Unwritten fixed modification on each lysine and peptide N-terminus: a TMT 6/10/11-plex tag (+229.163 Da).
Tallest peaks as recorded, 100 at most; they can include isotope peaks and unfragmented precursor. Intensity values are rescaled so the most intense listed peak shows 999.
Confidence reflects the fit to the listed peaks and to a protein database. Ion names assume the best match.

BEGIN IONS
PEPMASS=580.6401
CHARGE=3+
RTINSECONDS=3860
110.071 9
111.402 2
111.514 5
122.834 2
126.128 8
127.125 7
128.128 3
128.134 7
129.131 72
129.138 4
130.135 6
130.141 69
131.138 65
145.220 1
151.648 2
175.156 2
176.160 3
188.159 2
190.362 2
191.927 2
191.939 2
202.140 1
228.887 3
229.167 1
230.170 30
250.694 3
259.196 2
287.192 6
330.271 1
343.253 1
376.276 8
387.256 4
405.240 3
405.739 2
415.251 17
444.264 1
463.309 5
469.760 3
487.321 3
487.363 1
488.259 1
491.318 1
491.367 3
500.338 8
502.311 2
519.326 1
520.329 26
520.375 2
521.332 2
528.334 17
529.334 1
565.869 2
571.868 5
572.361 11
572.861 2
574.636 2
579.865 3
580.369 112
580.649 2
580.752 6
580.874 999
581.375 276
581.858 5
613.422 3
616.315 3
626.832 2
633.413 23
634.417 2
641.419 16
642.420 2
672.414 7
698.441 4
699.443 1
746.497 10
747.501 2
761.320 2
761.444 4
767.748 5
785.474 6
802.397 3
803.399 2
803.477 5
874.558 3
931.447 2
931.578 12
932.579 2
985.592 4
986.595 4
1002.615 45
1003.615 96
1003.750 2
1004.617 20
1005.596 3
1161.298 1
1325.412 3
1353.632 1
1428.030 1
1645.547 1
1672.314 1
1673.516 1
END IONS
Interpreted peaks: 110.071 = imm. H, 126.128 = reporter ion, 127.125 = reporter ion, 128.128 = reporter ion, 128.134 = reporter ion, 129.131 = reporter ion, 129.138 = reporter ion, 130.135 = reporter ion, 130.141 = reporter ion, 131.138 = reporter ion, 230.170 = intact tag, 343.253 = b1, 405.240 = b5^2+, 405.739 = b5^2+ 13C, 469.760 = b6^2+, 488.259 = y4, 574.636 = p-H2O^3+, 616.315 = y5, 626.832 = b8^2+, 672.414 = b4, 802.397 = y6, 803.399 = y6 13C, 931.447 = y7
ID: LTVEHEWQQANR 0.90
Modifications: only the fixed ones | Chemical formula: C73[13C]4H119N22[15N]O23 | Monoisotopic mass: 1738.8954 Da | Backbone bonds with an ion: 6 of 11 | Protein's organism: Lacticaseibacillus rhamnosus

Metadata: Origin (species): Lacticaseibacillus rhamnosus. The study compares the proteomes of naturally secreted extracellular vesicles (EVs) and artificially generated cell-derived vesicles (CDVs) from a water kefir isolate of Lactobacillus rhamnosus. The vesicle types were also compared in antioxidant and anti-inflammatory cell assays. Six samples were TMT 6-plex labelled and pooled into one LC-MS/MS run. The sample: strain: BS-Pro-8 (KCTC 15876BP); material: bacterial vesicles (extracellular vesicles and cell-derived vesicles, pooled); method: TMT 6-plex, nano-LC C18, Orbitrap Exploris 480; tmt channels: extracellular vesicles and cell-derived vesicles. Proteolysis: trypsin. Frag. method: HCD.